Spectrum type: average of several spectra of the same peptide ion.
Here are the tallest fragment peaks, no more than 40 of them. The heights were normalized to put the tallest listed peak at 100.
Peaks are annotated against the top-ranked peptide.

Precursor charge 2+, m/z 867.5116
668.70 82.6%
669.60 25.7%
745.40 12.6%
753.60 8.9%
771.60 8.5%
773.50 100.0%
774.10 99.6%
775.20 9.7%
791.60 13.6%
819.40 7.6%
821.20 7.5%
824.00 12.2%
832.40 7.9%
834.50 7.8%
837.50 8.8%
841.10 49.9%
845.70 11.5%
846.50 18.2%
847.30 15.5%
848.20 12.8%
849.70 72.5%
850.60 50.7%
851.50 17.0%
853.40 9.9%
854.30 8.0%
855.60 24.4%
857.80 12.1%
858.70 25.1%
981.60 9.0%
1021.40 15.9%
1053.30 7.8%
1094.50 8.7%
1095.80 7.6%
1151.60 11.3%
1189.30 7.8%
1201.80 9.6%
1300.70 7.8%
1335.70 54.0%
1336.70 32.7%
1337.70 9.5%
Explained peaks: 745.40 y7 | 981.60 y9 +VH | 1094.50 y10 +L | 1151.60 y11 +G | 1335.70 y13 +PS | 668.70 y13(2+) | 773.50 y15(2+) +PL | 824.00 y16(2+) +T | 1201.80 b12 | 1300.70 b13 +V | 834.50 b9-H2O | 858.70 prec-H2O(2+) | 1336.70 y13 isotope
Suggested sequence: STPLPSGLVHLVVVTSK
Assignment confidence: 0.99
PTMs: none
Formula: C79H136N20O23
Matched intensity: 41%
Order not fixed by the main ion series: P3-L4, P5-S6, V9-H10, L11-V12, V14-K17

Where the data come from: The sample was prepared from Rattus norvegicus. Fragmentation by CID. Fragments were measured at unit resolution, so match them within 0.5 m/z.